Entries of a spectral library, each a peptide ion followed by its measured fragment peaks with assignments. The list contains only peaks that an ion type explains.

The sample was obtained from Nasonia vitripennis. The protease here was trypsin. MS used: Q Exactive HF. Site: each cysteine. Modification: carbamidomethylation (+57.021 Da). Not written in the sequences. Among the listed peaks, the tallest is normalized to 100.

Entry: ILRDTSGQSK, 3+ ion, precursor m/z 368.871
	84.045:4 (Q-NH3 immonium)
	84.081:57 (K-NH3 immonium)
	86.097:100 (L/I immonium)
	129.102:65 (y1-H2O)
	130.087:24 (y1-NH3)
	147.113:34 (y1)
	199.181:3 (a2)
	216.135:4 (y2-H2O)
	234.145:14 (y2)
	249.655:3 (b4^2)
	419.223:5 (y4)
	439.717:21 (y8^2)
	487.258:4 (y9-H2O^2)
	487.752:9 (y9-NH3^2)
	496.262:96 (y9^2)
	506.256:10 (y5)
Assignment confidence: 99%

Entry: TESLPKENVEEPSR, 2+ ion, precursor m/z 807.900
	175.119:8 (y1)
	203.102:7 (a2)
	231.097:27 (b2)
	300.118:34 (b3-H2O)
	318.128:49 (b3)
	359.203:24 (y3)
	413.204:13 (b4-H2O)
	431.218:4 (b4)
	488.248:6 (y4)
	592.798:51 (y10^2)
	617.286:7 (y5)
	692.857:13 (y12^2)
	693.360:15 (y12^2 isotope)
	748.378:5 (y13-H2O^2)
	757.375:5 (y13^2)
	798.891:6 (parent-H2O^2)
	830.392:14 (y7)
	959.438:26 (y8)
	1087.547:13 (y9)
	1184.586:100 (y10)
Assignment confidence: 99%

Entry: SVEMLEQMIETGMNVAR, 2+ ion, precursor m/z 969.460
	159.112:27 (a2)
	175.118:21 (y1)
	187.107:38 (b2)
	243.132:10 (int(LE))
	245.131:8 (int(ML))
	246.156:16 (y2)
	258.108:15 (int(EQ))
	261.089:13 (int(EM))
	298.139:7 (b3-H2O)
	316.149:73 (b3)
	356.164:7 (int(EML-H2O))
	371.190:16 (int(LEQ))
	374.174:15 (int(EML))
	429.177:16 (b4-H2O)
	447.188:35 (b4)
	459.267:17 (y4)
	502.231:10 (int(MLEQ))
	532.282:8 (a5)
	542.262:15 (b5-H2O)
	560.273:15 (b5)
	590.306:11 (y5)
	647.327:53 (y6)
	671.303:12 (b6-H2O)
	689.315:13 (b6)
	748.375:62 (y7)
	817.371:11 (b7)
	859.401:9 (y8-H2O)
	877.416:94 (y8)
	948.414:19 (b8)
	990.500:100 (y9)
	1121.540:76 (y10)
	1231.580:9 (y11-H2O)
	1232.580:20 (y11-NH3)
	1249.600:70 (y11)
	1360.628:11 (y12-H2O)
	1361.615:8 (y12-NH3)
	1378.640:85 (y12)
	1491.722:32 (y13)
	1622.765:13 (y14)
Assignment confidence: 99%

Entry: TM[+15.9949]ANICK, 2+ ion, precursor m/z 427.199
	74.061:49 (a1)
	84.081:69 (K-NH3 immonium)
	86.097:52 (L/I immonium)
	104.053:12 (M immonium)
	129.102:100 (y1-H2O)
	130.086:32 (y1-NH3)
	133.043:9 (C(cam) immonium)
	147.112:56 (y1)
	185.092:26 (b2-CH4SO)
	249.091:13 (b2)
	299.172:10 (int(ANI))
	307.144:25 (y2)
	395.197:35 (parent-CH4SO^2)
	534.270:11 (y4)
	605.304:52 (y5)
Assignment confidence: 98%